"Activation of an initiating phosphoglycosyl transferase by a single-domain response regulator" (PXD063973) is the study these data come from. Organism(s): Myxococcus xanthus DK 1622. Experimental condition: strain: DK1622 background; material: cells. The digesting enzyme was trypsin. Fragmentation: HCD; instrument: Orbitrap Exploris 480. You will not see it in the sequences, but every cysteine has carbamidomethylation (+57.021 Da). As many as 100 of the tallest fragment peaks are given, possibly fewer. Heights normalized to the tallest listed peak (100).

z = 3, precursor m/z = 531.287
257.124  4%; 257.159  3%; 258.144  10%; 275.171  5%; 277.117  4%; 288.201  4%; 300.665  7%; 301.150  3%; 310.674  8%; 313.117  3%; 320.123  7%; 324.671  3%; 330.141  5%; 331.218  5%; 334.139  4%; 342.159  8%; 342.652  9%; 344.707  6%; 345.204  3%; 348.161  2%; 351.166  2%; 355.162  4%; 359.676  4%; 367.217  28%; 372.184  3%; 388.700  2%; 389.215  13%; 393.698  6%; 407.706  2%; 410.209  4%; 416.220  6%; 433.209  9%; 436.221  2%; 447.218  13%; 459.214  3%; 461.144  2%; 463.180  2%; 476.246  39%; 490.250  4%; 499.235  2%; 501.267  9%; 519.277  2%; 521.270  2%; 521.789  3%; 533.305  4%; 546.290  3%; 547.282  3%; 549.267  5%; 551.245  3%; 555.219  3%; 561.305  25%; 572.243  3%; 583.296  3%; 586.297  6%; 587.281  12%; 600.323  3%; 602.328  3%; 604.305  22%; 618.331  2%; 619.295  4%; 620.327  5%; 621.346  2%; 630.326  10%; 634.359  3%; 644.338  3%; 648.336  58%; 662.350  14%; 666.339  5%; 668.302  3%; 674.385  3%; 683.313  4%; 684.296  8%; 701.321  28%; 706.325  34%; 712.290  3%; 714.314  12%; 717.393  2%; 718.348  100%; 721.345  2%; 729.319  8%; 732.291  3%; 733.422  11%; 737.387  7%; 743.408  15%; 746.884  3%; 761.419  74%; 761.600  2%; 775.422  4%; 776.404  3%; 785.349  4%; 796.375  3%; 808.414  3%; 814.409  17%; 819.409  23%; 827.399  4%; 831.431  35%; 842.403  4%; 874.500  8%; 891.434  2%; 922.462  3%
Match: VTKGDFIINQSNQK
Conf.: very high, 99%
Other contenders: none close
Mods: none
Molecular formula: C69H114N20O23
Cleavages seen: 9 of 13
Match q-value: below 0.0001
Stretches of unproven order: T2-D5, Q13-K14
Labelled peaks: {"y6": 718.348, "b7": 761.419, "b6": 648.336, "y4": 476.246, "y7": 831.431, "y6-NH3": 701.321, "y5": 604.305, "y7-NH3": 814.409, "b7-H2O": 743.408, "y3": 389.215, "y5-NH3": 587.281, "a7": 733.422, "y2-NH3": 258.144, "b6-H2O": 630.326, "internal-GDFI": 433.209, "b5": 501.267, "b8": 874.500, "internal-GDF": 320.123, "y7^2+": 416.220, "y5-H2O": 586.297, "internal-NQS": 330.141, "y2": 275.171, "y6^2+": 359.676, "y13^2+": 746.884, "y2-H2O": 257.159, "y3-NH3": 372.184, "internal-KGD": 301.150, "b6^2+": 324.671, "y9^2+": 546.290, "b11^2+": 602.328, "y7-NH3^2+": 407.706, "y6-NH3^2+": 351.166}